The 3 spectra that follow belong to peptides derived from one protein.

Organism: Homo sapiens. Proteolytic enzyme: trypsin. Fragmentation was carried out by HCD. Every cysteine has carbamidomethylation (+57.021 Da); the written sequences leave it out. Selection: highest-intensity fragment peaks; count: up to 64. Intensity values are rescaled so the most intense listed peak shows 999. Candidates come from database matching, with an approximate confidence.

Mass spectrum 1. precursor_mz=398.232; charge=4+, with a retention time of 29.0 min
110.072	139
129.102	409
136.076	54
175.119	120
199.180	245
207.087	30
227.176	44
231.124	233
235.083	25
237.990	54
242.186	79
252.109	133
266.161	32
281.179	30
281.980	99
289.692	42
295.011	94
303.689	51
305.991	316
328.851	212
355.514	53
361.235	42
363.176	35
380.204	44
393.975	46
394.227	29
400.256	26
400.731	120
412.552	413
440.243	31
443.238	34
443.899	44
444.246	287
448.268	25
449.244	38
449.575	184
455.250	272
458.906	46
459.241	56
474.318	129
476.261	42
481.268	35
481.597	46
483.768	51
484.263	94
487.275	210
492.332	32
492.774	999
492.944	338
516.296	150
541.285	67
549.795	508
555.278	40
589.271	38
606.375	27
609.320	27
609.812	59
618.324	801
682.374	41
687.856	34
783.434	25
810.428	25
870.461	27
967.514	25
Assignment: LLKHNPSQRPMLR
Match confidence: 99%
Ions assigned: 492.774 -> y8^2 | 618.324 -> y10^2 | 549.795 -> y9^2 | 412.552 -> y10^3 | 492.944 -> y12^3 | 444.246 -> y7^2 | 455.250 -> y11^3 | 199.180 -> a2 | 328.851 -> y8^3 | 516.296 -> y4 | 110.072 -> Imm-H | 252.109 -> internal HN | 474.318 -> b4-H2O | 400.731 -> y6^2 | 175.119 -> y1 | 484.263 -> y8-NH3^2 | 242.186 -> internal LK | 541.285 -> y9-NH3^2 | 609.812 -> y10-NH3^2 | 303.689 -> b5^2 | 483.768 -> y8-H2O^2 | 393.975 -> parent-NH3^4 | 227.176 -> b2 | 380.204 -> internal KHN | 682.374 -> y11^2 | 492.332 -> b4 | 266.161 -> internal KH | 394.227 -> parent-NH3^4 13C | 870.461 -> y7-NH3 | 609.320 -> y10-H2O^2 | 606.375 -> b5 | 783.434 -> y6-NH3 | 967.514 -> y8-NH3

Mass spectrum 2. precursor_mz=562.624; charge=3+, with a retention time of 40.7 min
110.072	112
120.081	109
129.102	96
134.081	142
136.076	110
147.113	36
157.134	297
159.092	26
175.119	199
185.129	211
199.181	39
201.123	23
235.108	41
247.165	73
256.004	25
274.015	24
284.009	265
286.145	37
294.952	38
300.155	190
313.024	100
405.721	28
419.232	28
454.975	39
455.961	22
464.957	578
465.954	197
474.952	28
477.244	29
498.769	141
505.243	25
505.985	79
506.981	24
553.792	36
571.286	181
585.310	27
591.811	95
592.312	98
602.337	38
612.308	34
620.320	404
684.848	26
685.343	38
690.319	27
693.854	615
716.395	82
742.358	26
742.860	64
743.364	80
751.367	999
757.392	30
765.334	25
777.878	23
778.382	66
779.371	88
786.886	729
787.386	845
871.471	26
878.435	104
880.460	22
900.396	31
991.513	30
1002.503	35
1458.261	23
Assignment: IADFGWSVHAPSSRR
Match confidence: 99%
Ions assigned: 751.367 -> y13^2 | 787.386 -> y14^2 13C | 786.886 -> y14^2 | 693.854 -> y12^2 | 620.320 -> y11^2 | 157.134 -> a2 | 185.129 -> b2 | 175.119 -> y1 | 300.155 -> b3 | 498.769 -> y9^2 | 110.072 -> Imm-H | 120.081 -> Imm-F | 592.312 -> y10^2 13C | 591.811 -> y10^2 | 743.364 -> y13-NH3^2 13C | 742.860 -> y13-NH3^2 | 685.343 -> y12-NH3^2 | 602.337 -> y5 | 405.721 -> y7^2 | 585.310 -> y5-NH3 | 690.319 -> b6 | 742.358 -> y13-H2O^2 | 159.092 -> Imm-W | 684.848 -> y12-H2O^2 | 777.878 -> y14-H2O^2

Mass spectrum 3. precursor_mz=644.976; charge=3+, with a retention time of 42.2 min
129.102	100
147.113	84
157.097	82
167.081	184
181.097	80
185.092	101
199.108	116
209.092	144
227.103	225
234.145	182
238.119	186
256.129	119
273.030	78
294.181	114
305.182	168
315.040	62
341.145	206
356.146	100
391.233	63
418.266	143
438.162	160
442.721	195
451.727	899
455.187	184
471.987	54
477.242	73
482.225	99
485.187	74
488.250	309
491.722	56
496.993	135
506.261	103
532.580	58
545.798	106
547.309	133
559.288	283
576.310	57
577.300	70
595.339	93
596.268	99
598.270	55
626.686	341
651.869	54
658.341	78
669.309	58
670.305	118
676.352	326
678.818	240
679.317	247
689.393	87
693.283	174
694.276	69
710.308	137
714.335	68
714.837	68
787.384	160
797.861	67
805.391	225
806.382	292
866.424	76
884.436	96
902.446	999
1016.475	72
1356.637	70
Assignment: [Gln->pyro-Glu]-QPLPSAPENNPEEELASK
Match confidence: 99%
Ions assigned: 902.446 -> y8 | 451.727 -> y8^2 | 676.352 -> y6 | 488.250 -> b5-H2O | 806.382 -> y15^2 | 559.288 -> b6-H2O | 679.317 -> y12^2 13C | 678.818 -> y12^2 | 227.103 -> internal PE | 805.391 -> y7 | 341.145 -> internal PEN | 442.721 -> y8-H2O^2 | 238.119 -> internal PSA-H2O | 167.081 -> internal PS-H2O | 455.187 -> internal PENN | 234.145 -> y2 | 305.182 -> y3 | 787.384 -> y7-H2O | 209.092 -> b2 | 418.266 -> y4 | 547.309 -> y5 | 256.129 -> internal PSA | 670.305 -> y12-NH3^2 | 199.108 -> internal PE-CO | 294.181 -> a3 | 506.261 -> b5 | 185.092 -> internal PS | 129.102 -> y1-H2O | 356.146 -> internal PEE | 482.225 -> internal PSAPE | 596.268 -> internal PSAPEN | 884.436 -> y8-H2O | 147.113 -> y1 | 157.097 -> internal PS-CO | 181.097 -> a2 | 658.341 -> y6-H2O | 485.187 -> internal PEEE | 577.300 -> b6 | 1356.637 -> y12 | 714.837 -> y13^2 13C | 714.335 -> y13^2 | 797.861 -> y15-NH3^2 | 669.309 -> internal PEEELA | 598.270 -> internal PEEEL

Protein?
Aurora kinase A (AURKA, O14965).

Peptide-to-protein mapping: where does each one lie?
QPLPSAPENNPEEELASK (100-117), IADFGWSVHAPSSRR (272-286), LLKHNPSQRPMLR (363-375).

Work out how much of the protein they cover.
A total of 46 of 403 residues (11%).